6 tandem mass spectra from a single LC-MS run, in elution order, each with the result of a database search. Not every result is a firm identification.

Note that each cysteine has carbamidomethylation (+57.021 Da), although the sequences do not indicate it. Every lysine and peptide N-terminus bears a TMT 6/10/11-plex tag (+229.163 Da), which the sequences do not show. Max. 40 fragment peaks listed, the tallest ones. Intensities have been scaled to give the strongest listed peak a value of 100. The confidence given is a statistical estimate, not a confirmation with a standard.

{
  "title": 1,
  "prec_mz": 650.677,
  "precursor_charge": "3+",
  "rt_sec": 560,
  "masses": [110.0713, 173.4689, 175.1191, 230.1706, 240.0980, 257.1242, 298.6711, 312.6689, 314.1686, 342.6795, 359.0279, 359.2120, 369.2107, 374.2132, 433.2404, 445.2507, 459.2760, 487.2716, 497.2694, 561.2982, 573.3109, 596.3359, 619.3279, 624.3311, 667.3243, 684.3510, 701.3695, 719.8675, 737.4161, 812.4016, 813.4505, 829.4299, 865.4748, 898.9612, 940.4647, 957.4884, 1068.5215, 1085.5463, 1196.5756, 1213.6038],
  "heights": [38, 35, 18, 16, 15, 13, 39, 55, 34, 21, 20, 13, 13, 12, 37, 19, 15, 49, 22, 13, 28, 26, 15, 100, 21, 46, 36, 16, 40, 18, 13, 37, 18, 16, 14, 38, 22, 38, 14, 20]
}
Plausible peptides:
- Q(deam)QHIQQQQQQAQAR, very high, 99%
Formula: C77[13C]4H133N28[15N]O27
Share of listed intensity explained: 73%
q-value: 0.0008
Neutral mass: 1949.009 Da
Fragment assignments: 175.1191 is y1, 374.2132 is y3, 445.2507 is y4, 573.3109 is y5, 701.3695 is y6, 829.4299 is y7, 957.4884 is y8, 1085.5463 is y9, 1213.6038 is y10, 359.2120 is b1, 487.2716 is b2, 624.3311 is b3, 312.6689 is b3++, 737.4161 is b4, 369.2107 is b4++, 865.4748 is b5, 433.2404 is b5++, 497.2694 is b6++, 561.2982 is b7++, 812.4016 is y7-NH3, 940.4647 is y8-NH3, 1068.5215 is y9-NH3, 1196.5756 is y10-NH3, 459.2760 is a2, 596.3359 is a3, 257.1242 is QQ internal, 110.0713 is immonium H, 230.1706 is whole tag

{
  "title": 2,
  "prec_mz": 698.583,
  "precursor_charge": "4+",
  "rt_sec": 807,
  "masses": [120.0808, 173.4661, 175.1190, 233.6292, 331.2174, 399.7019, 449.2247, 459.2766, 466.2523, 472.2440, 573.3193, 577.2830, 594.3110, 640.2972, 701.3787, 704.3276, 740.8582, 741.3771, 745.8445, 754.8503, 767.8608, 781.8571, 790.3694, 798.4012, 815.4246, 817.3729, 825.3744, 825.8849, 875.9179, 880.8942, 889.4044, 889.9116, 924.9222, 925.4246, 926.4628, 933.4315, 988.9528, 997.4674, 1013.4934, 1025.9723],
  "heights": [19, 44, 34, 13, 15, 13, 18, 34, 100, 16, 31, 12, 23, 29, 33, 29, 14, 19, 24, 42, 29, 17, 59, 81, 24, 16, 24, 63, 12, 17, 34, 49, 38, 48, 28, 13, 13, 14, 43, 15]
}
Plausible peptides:
- TQNQNQAQDQTAAQSQGFQPGHR + a sodium ion in place of a proton (+21.982 Da) (site open), high, 90%
Neutral mass: 2790.303 Da
Fragment assignments: 175.1190 is y1, 466.2523 is y4, 233.6292 is y4++, 594.3110 is y5, 741.3771 is y6, 798.4012 is y7, 399.7019 is y7++, 926.4628 is y8, 1013.4934 is y9, 825.3744 is y15++, 889.4044 is y16++, 924.9222 is y17++, 988.9528 is y18++, 331.2174 is b1, 459.2766 is b2, 573.3193 is b3, 701.3787 is b4, 815.4246 is b5, 449.2247 is y4-NH3, 577.2830 is y5-NH3, 880.8942 is y16-NH3++, 120.0808 is immonium F, 889.9116 is y16++ M+1, 925.4246 is y17++ M+1

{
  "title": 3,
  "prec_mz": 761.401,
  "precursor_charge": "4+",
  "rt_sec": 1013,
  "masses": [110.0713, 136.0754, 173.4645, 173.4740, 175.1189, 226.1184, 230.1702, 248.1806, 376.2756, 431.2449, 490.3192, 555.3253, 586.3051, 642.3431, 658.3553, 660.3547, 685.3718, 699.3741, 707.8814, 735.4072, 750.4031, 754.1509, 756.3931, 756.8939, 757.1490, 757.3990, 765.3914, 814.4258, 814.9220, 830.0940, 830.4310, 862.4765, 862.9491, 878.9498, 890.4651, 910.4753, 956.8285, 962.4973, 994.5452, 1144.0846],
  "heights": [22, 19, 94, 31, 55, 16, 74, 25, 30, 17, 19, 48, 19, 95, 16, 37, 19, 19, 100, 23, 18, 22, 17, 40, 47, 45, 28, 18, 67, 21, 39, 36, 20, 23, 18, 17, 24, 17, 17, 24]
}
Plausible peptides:
- SGGPGGPPQQARPPN(deam)QFQSGVGRPPVSR, high, 90%
Formula: C128[13C]4H209N42[15N]O40
Share of listed intensity explained: 65%
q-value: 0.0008
Neutral mass: 3041.575 Da
Fragment assignments: 175.1189 is y1, 555.3253 is y5, 707.8814 is y13++, 765.3914 is y14++, 890.4651 is y26+++, 431.2449 is b3, 642.3431 is b6, 660.3547 is b12++, 814.9220 is b15++, 878.9498 is b16++, 830.0940 is b23+++, 956.8285 is b27+++, 994.5452 is y10-NH3, 699.3741 is y13-NH3++, 756.3931 is y14-H2O++, 1144.0846 is y21-NH3++, 756.8939 is parent-H2O++++, 757.1490 is parent-NH3++++, 226.1184 is PQ internal, 230.1702 is whole tag, 757.3990 is parent-NH3++++ M+1, 830.4310 is b23+++ M+1

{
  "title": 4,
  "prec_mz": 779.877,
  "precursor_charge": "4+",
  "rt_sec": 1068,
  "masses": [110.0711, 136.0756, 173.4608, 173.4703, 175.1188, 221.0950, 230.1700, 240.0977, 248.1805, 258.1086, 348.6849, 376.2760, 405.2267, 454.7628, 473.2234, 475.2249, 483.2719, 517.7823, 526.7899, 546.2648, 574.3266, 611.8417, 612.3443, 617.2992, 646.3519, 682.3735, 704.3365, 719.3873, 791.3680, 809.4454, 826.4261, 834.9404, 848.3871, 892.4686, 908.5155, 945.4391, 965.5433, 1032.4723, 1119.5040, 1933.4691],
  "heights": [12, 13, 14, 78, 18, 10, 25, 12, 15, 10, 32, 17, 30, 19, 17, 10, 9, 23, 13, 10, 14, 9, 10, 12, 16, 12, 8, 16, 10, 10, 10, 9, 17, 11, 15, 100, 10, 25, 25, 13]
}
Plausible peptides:
- SQHNLVGSIGSAGSSGAEQSSPGSSAAGGGER via the M+1 peak, high, 95%
Formula: C121[13C]4H204N41[15N]O51
Share of listed intensity explained: 75%
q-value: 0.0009
Neutral mass: 3115.479 Da (M+1 peak)
Fragment assignments: 175.1188 is y1, 475.2249 is y5, 546.2648 is y6, 617.2992 is y7, 704.3365 is y8, 791.3680 is y9, 848.3871 is y10, 945.4391 is y11, 473.2234 is y11++, 1032.4723 is y12, 1119.5040 is y13, 348.6849 is b4++, 809.4454 is b5, 405.2267 is b5++, 908.5155 is b6, 454.7628 is b6++, 965.5433 is b7, 483.2719 is b7++, 526.7899 is b8++, 611.8417 is b10++, 719.3873 is b13++, 834.9404 is b16++, 517.7823 is b8-H2O++, 574.3266 is b9-H2O++, 646.3519 is b11-H2O++, 826.4261 is b16-NH3++, 240.0977 is EQ-H2O internal, 258.1086 is EQ internal, 110.0711 is immonium H, 230.1700 is whole tag, 612.3443 is b10++ M+1

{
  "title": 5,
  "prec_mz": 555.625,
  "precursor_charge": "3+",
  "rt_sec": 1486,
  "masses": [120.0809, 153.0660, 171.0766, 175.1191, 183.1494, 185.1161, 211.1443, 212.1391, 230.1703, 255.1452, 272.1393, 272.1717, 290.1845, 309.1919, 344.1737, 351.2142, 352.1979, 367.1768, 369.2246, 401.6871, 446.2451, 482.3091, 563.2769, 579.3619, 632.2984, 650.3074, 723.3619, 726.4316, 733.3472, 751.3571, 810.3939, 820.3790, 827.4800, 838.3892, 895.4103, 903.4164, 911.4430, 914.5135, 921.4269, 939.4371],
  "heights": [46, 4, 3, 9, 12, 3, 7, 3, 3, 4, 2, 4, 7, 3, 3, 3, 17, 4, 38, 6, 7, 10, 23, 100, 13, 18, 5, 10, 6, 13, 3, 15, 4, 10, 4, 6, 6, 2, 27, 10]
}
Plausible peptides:
- MSDSPQSNNPK via the M+2 peak, low, 40%
- SSLFGERDPSSPR via the M+1 peak, very low, 5%
Neutral mass: 1663.853 Da (M+2 peak)
Fragment assignments for the leading candidate: 351.2142 is y4++, 563.2769 is b3, 650.3074 is b4, 632.2984 is b4-H2O, 230.1703 is whole tag

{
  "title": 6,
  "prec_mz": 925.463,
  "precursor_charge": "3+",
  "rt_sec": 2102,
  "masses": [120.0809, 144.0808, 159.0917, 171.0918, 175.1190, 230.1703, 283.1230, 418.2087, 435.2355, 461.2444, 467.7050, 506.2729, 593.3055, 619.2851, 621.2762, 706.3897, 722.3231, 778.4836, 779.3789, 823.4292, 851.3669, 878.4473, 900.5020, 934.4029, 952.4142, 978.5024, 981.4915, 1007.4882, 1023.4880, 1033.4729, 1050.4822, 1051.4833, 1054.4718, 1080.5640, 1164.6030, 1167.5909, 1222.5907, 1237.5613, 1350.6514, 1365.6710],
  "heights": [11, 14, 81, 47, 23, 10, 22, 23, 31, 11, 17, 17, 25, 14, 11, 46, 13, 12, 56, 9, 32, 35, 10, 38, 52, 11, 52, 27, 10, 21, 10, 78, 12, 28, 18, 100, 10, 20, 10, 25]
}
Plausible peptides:
- ATDFDVEQALSSTTN(deam)AN(deam)YTLIIR, very low, 20%
- ATDFDVEQALSSTTNAN(deam)YTLIIR via the M+1 peak, very low, 15%
- ATDFDVEQ(deam)ALSSTTNAN(deam)YTLIIR, very low, 10%
Neutral mass: 2773.367 Da
Fragment assignments for the leading candidate: 175.1190 is y1, 778.4836 is y6, 779.3789 is b5, 878.4473 is b6, 1007.4882 is b7, 120.0809 is immonium F, 230.1703 is whole tag

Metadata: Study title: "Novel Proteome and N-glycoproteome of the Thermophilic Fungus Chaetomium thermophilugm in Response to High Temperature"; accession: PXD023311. Source species: Thermochaetoides thermophila. Conditions of this sample: strain: CGMCC 3.17990; material: mycelium; medium: CCM medium; time: 3 days growth; temperature: 30, 50 and 55 °C mixed in one TMT set; fraction: 4. Digestion protease: trypsin. The peptide ions were fragmented by HCD; the mass spectrometer was Q Exactive Plus.